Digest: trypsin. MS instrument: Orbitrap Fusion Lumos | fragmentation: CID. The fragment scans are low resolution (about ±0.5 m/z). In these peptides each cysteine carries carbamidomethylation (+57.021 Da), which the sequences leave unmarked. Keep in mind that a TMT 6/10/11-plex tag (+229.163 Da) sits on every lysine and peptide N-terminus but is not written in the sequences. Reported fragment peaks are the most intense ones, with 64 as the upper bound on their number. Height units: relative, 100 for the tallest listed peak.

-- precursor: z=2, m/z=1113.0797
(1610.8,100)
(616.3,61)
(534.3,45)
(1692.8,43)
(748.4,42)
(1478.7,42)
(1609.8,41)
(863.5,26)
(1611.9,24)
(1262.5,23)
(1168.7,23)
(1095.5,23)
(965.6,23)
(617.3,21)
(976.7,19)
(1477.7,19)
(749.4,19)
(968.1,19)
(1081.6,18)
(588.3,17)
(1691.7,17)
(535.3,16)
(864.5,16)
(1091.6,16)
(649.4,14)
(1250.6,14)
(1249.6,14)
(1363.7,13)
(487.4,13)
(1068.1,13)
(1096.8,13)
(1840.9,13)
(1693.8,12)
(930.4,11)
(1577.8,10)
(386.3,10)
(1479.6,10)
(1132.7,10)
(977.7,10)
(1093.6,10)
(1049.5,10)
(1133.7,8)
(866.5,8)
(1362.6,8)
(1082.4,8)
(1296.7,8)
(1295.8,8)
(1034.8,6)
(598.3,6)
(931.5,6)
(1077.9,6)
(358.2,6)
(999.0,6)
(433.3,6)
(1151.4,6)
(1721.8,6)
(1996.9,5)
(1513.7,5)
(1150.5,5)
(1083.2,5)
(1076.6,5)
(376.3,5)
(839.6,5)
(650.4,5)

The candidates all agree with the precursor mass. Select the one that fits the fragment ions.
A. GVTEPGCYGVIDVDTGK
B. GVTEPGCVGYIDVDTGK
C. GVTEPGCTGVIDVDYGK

A, that is, GVTEPGCYGVIDVDTGK. The counts of b and y ions that match are 20 for A, 17 for B and 9 for C.

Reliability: high
Assignments: 376.3: y1, 386.3: b2, 433.3: y2, 487.4: b3, 534.3: y3, 535.3: y3+i, 588.3: a4, 598.3: b4-H2O, 616.3: b4, 617.3: b4+i, 649.4: y4, 650.4: y4+i, 748.4: y5, 749.4: y5+i, 863.5: y6, 864.5: y6+i, 930.4: b7, 931.5: b7+i, 976.7: y7, 977.7: y7+i, 1076.6: b8-NH3, 1093.6: b8, 1132.7: y9, 1133.7: y9+i, 1150.5: b9, 1249.6: b10, 1295.8: y10, 1296.7: y10+i, 1362.6: b11, 1477.7: b12, 1609.8: y13, 1691.7: b14, 1721.8: y14-NH3